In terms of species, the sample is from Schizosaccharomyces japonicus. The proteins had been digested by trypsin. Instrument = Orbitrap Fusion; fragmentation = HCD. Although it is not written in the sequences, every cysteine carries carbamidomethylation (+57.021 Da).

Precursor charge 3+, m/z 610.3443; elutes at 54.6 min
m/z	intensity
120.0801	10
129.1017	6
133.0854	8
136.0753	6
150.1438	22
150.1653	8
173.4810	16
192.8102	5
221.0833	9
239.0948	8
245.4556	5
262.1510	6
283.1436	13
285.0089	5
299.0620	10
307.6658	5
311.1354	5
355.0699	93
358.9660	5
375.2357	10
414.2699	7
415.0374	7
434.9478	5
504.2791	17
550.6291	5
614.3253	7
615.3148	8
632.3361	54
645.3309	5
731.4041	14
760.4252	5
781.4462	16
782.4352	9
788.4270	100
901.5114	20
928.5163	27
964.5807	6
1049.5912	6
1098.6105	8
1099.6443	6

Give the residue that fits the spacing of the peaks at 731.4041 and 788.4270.
The peaks are 57.0229 apart, matching glycine (G) with residue mass 57.0215.

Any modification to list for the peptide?
No.

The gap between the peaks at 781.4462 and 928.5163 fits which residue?
The difference is 147.0701, which corresponds to phenylalanine (F), residue mass 147.0684.

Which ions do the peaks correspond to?
262.1510 y2, 375.2357 y3, 504.2791 y4, 632.3361 y5, 731.4041 y6, 788.4270 y7, 901.5114 y8, 781.4462 b7, 928.5163 b8, 1098.6105 b10, 614.3253 y5-H2O, 615.3148 y5-NH3, 307.6658 y5-H2O++, 120.0801 immonium F

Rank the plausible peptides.
LKEPLAEFLGVQELSR (prob. 99%)

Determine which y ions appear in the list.
y2, y3, y4, y5, y6, y7 and y8.

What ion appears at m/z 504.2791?
The peak at m/z 504.2791 is the ion y4, which here means the last 4 residues (ELSR), charge 1+.

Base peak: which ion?
The annotation at m/z 788.4270 is y7, which stands for the last 7 residues (GVQELSR), charge 1+.

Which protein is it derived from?
RNA polymerase I upstream activation factor complex subunit Spp27 (spp27, B6K125), residues 154 to 169.